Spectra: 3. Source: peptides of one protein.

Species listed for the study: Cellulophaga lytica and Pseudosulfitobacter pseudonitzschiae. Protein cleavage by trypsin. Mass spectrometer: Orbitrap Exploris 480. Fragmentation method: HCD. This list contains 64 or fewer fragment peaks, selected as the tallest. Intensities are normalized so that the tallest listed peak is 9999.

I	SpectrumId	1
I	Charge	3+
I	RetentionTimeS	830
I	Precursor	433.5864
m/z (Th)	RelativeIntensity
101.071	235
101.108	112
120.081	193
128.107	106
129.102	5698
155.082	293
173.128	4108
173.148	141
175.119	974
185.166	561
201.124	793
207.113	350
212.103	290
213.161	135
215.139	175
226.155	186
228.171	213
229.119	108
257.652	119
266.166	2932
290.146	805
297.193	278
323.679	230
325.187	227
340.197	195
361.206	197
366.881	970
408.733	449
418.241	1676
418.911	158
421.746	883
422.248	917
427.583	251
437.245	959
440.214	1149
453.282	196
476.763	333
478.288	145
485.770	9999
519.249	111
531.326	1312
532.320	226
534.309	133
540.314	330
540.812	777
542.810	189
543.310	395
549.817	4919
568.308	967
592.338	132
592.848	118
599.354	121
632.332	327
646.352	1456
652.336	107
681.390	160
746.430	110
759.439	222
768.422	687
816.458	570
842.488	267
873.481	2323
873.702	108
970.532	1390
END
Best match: TVKPGGLDLKDR
Estimated probability: 0.99
Identified fragments: 101.108 (Imm-K); 155.082 (PG internal); 173.128 (a(2)); 175.119 (y(1)); 201.124 (b(2)); 212.103 (PGG internal); 226.155 (KP internal); 228.171 (VK internal); 229.119 (LD internal); 257.652 (y(4)-17(2+)); 266.166 (y(4)(2+)); 290.146 (y(2)); 323.679 (y(5)(2+)); 325.187 (PGGL internal); 340.197 (KPGG internal); 366.881 (y(10)(3+)); 408.733 (y(7)(2+)); 418.241 (y(3)); 427.583 (parent-18(3+)); 437.245 (y(8)(2+)); 440.214 (PGGLD internal); 476.763 (y(9)-18(2+)); 485.770 (y(9)(2+)); 531.326 (y(4)); 540.314 (b(6)); 540.812 (y(10)-18(2+)); 549.817 (y(10)(2+)); 599.354 (y(11)(2+)); 646.352 (y(5)); 759.439 (y(6)); 768.422 (b(8)); 816.458 (y(7)); 873.481 (y(8)); 970.532 (y(9))

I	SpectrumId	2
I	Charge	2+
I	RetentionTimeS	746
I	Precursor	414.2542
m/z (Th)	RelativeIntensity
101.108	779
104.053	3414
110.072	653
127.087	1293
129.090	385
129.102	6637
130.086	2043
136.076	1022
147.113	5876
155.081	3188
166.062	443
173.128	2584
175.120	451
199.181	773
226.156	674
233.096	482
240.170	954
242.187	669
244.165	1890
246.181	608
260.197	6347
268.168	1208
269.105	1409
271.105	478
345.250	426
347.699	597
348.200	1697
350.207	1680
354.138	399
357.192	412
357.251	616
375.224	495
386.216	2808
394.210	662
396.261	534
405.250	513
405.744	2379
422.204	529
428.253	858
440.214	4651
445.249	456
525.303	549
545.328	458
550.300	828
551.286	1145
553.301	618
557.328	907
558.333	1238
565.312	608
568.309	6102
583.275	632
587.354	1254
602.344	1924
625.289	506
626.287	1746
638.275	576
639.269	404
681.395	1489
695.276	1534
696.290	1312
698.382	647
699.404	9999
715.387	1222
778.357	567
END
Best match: KPGGLDLK
Estimated probability: 0.99
Identified fragments: 101.108 (a(1)); 127.087 (PG-28 internal); 129.102 (y(1)-18); 130.086 (y(1)-17); 147.113 (y(1)); 155.081 (PG internal); 226.156 (b(2)); 242.187 (y(2)-18); 260.197 (y(2)); 350.207 (y(7)(2+)); 375.224 (y(3)); 405.250 (parent-18(2+)); 405.744 (parent-17(2+)); 440.214 (PGGLD internal); 545.328 (y(5)); 550.300 (b(6)-18); 551.286 (b(6)-17); 553.301 (PGGLDL internal); 568.309 (b(6)); 681.395 (b(7)); 699.404 (y(7))

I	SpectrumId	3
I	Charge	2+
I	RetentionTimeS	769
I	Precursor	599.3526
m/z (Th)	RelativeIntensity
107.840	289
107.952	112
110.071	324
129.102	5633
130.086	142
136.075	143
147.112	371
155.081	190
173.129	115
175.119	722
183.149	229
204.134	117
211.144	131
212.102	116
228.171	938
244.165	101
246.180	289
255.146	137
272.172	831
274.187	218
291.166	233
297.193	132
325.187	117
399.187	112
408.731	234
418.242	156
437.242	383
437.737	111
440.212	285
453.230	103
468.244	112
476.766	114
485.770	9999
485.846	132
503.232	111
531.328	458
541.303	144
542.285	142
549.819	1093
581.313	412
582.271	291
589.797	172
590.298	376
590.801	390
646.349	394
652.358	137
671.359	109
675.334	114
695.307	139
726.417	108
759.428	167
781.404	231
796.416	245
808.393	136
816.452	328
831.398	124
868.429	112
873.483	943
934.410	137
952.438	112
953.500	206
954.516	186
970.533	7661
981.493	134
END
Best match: VKPGGLDLKDR
Estimated probability: 0.99
Identified fragments: 155.081 (PG internal); 175.119 (y(1)); 211.144 (b(2)-17); 212.102 (PGG internal); 228.171 (b(2)); 325.187 (b(7)-18(2+)); 408.731 (y(7)(2+)); 418.242 (y(3)); 437.242 (y(8)(2+)); 440.212 (PGGLD internal); 476.766 (y(9)-18(2+)); 485.770 (y(9)(2+)); 531.328 (y(4)); 541.303 (y(10)-17(2+)); 549.819 (y(10)(2+)); 646.349 (y(5)); 759.428 (y(6)); 816.452 (y(7)); 873.483 (y(8)); 953.500 (y(9)-17); 970.533 (y(9))

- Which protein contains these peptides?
  Small ribosomal subunit protein uS5 (rpsE, F0RF09, Cellulophaga lytica).

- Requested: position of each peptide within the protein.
  TVKPGGLDLKDR (10-21), VKPGGLDLKDR (11-21), KPGGLDLK (12-19).

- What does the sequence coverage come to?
  7% of the sequence (12 out of 174 residues).